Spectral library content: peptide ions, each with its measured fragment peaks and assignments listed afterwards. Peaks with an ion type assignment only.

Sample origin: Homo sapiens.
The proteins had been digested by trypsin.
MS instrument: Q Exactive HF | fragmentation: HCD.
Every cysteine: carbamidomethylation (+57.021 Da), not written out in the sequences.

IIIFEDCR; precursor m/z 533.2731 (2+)
112.09|0.03 [imm(R-17)] 120.08|0.23 [imm(F)] 133.04|0.03 [imm(C(cam))] 158.09|0.08 [y1-17] 175.12|0.36 [y1] 199.18|1.00 [a2] 227.18|0.50 [b2] 233.16|0.11 [int. IF-28] 261.16|0.06 [int. IF] 318.12|0.07 [y2-17]
335.15|0.78 [y2] 433.15|0.04 [y3-17] 450.18|0.14 [y3] 579.22|0.18 [y4] 709.26|0.03 [y5-17] 726.28|0.60 [y5] 822.34|0.03 [y6-17] 839.37|0.91 [y6] 952.45|0.08 [y7]
Conf.: near certain, 99%